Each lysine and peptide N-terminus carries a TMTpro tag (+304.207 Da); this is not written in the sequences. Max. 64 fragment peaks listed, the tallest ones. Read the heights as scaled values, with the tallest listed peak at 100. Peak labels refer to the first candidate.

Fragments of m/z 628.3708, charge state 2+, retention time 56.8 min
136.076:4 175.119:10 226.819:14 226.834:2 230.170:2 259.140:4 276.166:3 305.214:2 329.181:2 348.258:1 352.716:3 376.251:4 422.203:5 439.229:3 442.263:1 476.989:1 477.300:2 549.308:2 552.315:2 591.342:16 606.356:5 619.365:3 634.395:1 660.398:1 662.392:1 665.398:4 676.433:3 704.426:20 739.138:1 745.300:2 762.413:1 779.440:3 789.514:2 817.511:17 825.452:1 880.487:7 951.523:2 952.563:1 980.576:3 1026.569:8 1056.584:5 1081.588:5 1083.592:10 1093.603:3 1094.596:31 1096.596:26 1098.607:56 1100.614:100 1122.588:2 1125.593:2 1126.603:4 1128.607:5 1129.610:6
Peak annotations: y1+ 175.12, y2+ 276.17, y3+ 439.23, y4+ 552.32, y5+ 665.40, y6+ 779.44, y7+ 880.49, b1+ 376.25, b2+ 477.30, b3+ 591.34, b4+ 704.43, b5+ 817.51, b6+ 980.58, y2-NH3+ 259.14, y3-NH3+ 422.20, y6-NH3+ 762.41, a1+ 348.26, a4+ 676.43, a5+ 789.51, parent-H2O++ 619.37, internal TNL 329.18, internal TNLL 442.26, immonium Y 136.08, tag ion 305.21
Top hit: ATNLLYTR (0.99)
Elemental formula: C50[13C]7H95N13[15N]2O16 | Monoisotopic mass: 1254.7257 Da | Precursor error: +1.1 ppm | Share of listed intensity explained: 29% | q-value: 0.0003 | Residues the ladder does not order: none

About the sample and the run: Digest: trypsin. Spectra were acquired on Orbitrap Fusion Lumos.